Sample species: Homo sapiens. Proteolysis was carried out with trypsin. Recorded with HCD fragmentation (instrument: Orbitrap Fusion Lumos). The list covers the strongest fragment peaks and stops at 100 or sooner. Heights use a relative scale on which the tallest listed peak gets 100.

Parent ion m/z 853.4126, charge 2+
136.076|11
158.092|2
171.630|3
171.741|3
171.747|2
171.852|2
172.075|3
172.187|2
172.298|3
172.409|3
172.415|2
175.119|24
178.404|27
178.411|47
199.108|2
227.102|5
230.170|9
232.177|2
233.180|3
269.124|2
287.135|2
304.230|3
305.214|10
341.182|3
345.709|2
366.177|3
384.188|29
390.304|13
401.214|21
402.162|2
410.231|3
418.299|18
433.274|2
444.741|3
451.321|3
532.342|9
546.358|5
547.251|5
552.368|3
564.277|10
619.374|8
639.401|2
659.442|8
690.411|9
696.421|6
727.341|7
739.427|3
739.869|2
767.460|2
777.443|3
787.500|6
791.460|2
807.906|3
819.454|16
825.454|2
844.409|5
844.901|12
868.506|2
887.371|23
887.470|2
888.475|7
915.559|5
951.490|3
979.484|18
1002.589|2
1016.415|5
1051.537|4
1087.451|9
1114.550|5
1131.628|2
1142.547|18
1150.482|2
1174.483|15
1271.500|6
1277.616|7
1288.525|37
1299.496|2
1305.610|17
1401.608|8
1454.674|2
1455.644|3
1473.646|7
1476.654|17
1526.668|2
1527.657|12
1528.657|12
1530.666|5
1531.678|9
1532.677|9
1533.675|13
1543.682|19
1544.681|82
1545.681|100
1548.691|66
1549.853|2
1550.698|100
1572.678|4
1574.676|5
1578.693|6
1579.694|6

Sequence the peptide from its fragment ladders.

With m/z 853.4126 and charge 2+, the precursor has a neutral mass of 1704.811 Da.

Series: y; read from: C-terminus; start: water plus a proton (19.018):
y1 175.119: +156.101 = R
y3 401.214: +226.095 = possibly E + P
y4 564.277: +163.063 = Y
y5 727.341: +163.064 = Y
y6 887.371: +160.030 = C(+57.02)
y7 1016.415: +129.044 = E
y8 1087.451: +71.036 = A
y9 1174.483: +87.032 = S
y10 1288.525: +114.042 = N
Subtract the last y ion from the whole peptide (MH+): 417.29 = L/I with the terminal +304.21

From the N-terminus, the b series, with one proton (1.007) as its origin:
b1 418.299: +417.292 = L/I with the terminal +304.21
b2 532.342: +114.043 = N
b3 619.374: +87.032 = S
b4 690.411: +71.037 = A
b5 819.454: +129.043 = E
b6 979.484: +160.030 = C(+57.02)
b7 1142.547: +163.063 = Y
b8 1305.610: +163.063 = Y
Whole peptide (MH+, less water) minus the last b ion: 382.20 = unidentified residues

Result: (+304.21)-LNSAEC(+57.02)YY(226.095 Da)R, incomplete where a mass is shown. Mass does not tell L from I, so L stands for either.

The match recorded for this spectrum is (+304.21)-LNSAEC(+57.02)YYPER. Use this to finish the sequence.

Gap 226.095 -> PE (226.095)
Its calculated mass is 1704.810 Da, and the precursor gives 1704.811.

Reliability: 0.99
Explained peaks: 136.076 imm Y, 158.092 y1-NH3, 175.119 y1, 287.135 y2-NH3, 305.214 whole tag, 384.188 y3-NH3, 390.304 a1, 401.214 y3, 402.162 int NSAE, 418.299 b1, 532.342 b2, 547.251 y4-NH3, 564.277 y4, 619.374 b3, 690.411 b4, 727.341 y5, 791.460 a5, 819.454 b5, 844.409 precursor-H2O++, 844.901 precursor-NH3++, 887.371 y6, 951.490 a6, 979.484 b6, 1016.415 y7, 1087.451 y8, 1114.550 a7, 1142.547 b7, 1174.483 y9, 1271.500 y10-NH3, 1277.616 a8, 1288.525 y10, 1305.610 b8